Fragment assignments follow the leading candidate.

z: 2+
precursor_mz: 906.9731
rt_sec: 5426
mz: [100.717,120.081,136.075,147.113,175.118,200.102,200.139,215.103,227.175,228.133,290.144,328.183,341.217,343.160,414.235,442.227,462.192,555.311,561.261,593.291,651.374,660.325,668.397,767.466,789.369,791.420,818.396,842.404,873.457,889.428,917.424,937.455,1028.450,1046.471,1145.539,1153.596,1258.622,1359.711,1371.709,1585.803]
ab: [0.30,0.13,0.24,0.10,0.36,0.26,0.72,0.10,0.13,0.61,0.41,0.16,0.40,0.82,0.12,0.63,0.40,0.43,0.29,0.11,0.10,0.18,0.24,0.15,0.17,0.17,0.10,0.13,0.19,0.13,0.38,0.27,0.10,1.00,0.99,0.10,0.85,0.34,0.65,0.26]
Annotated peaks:
- 175.12: y1 +R
- 290.14: y2 +D
- 462.19: y4 +GD
- 561.26: y5 +V
- 660.33: y6 +V
- 789.37: y7 +E
- 917.42: y8 +Q
- 1046.47: y9 +E
- 1145.54: y10 +V
- 1258.62: y11 +L
- 1371.71: y12 +L
- 1585.80: y14 +DV
- 228.13: b2 +NI
- 343.16: b3 +D
- 442.23: b4 +V
- 555.31: b5 +L
- 668.40: b6 +L
- 767.47: b7 +V
- 1153.60: b10 +EQE
- 1028.45: y9-H2O
- 651.37: b6-NH3
- 200.14: a2
- 414.24: a4
- 215.10: DV internal
- 227.18: LL internal
- 328.18: IDV internal
First choice: NIDVLLVEQEVVGDDR (confident)
Molecular formula: C77H129N21O29
Precursor error: +2.8 ppm
Cleavages seen: 13 of 15
Protein match: ABC transporter domain-containing protein (AXG93_4343s1270, A0A176VU79)
Organism: Marchantia polymorpha
Measured neutral mass: 1811.932 Da

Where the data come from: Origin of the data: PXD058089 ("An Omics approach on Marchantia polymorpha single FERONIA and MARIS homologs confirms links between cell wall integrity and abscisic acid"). Taxonomy: Marchantia polymorpha. Sample conditions: run type: fraction series; material: thallus with rhizoids; pooled conditions: Tak-1, Tak-2, Mpfer-1, Mpmri-1; extract: strong cation exchange fractionation; fraction: SCX fraction 5. Protease: trypsin. Instrument used: Q Exactive Plus. Fragmentation used: HCD.